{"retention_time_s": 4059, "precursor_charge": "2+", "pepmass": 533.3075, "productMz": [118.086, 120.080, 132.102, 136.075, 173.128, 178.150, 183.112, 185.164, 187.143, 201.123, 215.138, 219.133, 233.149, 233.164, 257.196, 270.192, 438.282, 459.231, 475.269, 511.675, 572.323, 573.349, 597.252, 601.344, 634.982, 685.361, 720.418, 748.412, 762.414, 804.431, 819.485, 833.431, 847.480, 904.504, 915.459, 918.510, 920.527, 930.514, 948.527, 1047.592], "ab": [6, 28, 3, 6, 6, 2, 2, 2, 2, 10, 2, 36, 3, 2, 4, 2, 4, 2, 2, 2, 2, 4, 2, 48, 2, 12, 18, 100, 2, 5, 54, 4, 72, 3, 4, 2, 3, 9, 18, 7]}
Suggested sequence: RIPAYFVTV, confident, 99%
Modified residues: none | Calculated monoisotopic mass: 1064.6019 Da | Precursor mass error: -1.3 ppm | Explained intensity: 85% | Backbone bonds with an ion: 6 of 8 | Source protein: Valine--tRNA ligase (VARS1, P26640) | Residues the ladder does not order: R1-I2, P3-A4
Peak assignments:
| m/z | ion |
|---|---|
| 118.086 | y1 |
| 219.133 | y2 |
| 270.192 | b2 |
| 438.282 | b4 |
| 601.344 | b5 |
| 748.412 | b6 |
| 847.480 | b7 |
| 948.527 | b8 |
| 201.123 | y2-H2O |
| 930.514 | b8-H2O |
| 573.349 | a5 |
| 720.418 | a6 |
| 819.485 | a7 |
| 920.527 | a8 |
| 120.080 | imm F |
| 136.075 | imm Y |

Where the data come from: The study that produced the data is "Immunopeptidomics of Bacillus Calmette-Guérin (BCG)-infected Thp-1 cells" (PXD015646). Sample details: organism: Homo sapiens infected with Mycobacterium bovis BCG; strain: THP-1; material: macrophage-like cells (PMA-differentiated); treatment: infection with BCG-GFP; extract: HLA class I-bound peptides (W6/32 immunoprecipitation); fraction: pooled odd HPLC fractions. Enzyme field: none; sample not digested. Data acquired on Orbitrap Fusion Lumos.